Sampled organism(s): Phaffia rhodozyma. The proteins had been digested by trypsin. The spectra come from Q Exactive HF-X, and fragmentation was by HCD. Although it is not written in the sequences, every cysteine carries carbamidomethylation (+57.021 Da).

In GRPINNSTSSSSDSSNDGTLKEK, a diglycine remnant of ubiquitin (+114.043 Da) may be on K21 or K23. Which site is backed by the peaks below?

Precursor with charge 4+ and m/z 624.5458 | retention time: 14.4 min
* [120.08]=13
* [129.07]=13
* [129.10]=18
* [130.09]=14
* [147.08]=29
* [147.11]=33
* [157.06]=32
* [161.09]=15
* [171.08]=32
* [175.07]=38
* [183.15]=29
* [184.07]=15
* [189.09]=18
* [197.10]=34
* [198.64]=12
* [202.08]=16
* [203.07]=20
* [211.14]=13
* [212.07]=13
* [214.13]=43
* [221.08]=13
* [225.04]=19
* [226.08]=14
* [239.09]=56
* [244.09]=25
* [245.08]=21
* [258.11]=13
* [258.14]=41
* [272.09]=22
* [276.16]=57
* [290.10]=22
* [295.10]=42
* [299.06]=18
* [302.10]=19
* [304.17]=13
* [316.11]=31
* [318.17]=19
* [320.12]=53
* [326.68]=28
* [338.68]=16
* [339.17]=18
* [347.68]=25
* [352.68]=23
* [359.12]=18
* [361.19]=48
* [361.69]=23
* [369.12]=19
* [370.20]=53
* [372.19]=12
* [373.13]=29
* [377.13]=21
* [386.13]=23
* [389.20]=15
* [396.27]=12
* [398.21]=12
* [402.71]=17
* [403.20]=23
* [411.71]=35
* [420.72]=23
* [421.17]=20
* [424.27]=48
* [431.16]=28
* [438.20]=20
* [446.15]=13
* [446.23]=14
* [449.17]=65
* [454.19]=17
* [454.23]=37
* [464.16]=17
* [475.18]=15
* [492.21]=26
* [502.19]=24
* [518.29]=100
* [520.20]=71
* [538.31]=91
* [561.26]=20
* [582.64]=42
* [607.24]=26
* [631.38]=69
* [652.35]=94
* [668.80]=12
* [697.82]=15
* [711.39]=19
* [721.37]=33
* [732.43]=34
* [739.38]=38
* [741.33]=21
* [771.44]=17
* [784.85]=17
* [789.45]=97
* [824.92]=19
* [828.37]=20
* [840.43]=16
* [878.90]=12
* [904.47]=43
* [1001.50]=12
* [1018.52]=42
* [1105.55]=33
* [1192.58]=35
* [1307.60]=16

For y1+ at 147.11 and y2+ at 276.16, K21 gives a match and placement on K23 gives none. GRPINNSTSSSSDSSNDGTLK[GG]EK, modified at K21.

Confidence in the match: 99%
Peak assignments: y1-H2O+ at 129.10, y1-NH3+ at 130.09, internal SS-CO at 147.08, y1+ at 147.11, internal SS-H2O at 157.06, internal ST-CO at 161.09, internal ST-H2O at 171.08, internal SS at 175.07, internal PI-CO at 183.15, internal NS-H2O at 184.07, internal ST at 189.09, b2-NH3+ at 197.10, internal NS at 202.08, internal SD at 203.07, internal PI at 211.14, b2+ at 214.13, y2-H2O+ at 258.14, internal SSD-H2O at 272.09, y2+ at 276.16, internal SSD at 290.10, b6-NH3++ at 318.17, b6++ at 326.68, b7-H2O++ at 361.19, b7++ at 370.20, internal K[GG]E at 372.19, internal SSSD at 377.13, a4+ at 396.27, b8-H2O++ at 411.71, b8++ at 420.72, b4+ at 424.27, y3+ at 518.29, b5+ at 538.31, y4+ at 631.38, b6+ at 652.35, y12++ at 697.82, a7+ at 711.39, b7-H2O+ at 721.37, y5+ at 732.43, b7+ at 739.38, y13++ at 741.33, y6-H2O+ at 771.44, y14++ at 784.85, y6+ at 789.45, y15++ at 828.37, b8+ at 840.43, y16++ at 878.90, y7+ at 904.47, y8+ at 1018.52, y9+ at 1105.55, y10+ at 1192.58, y11+ at 1307.60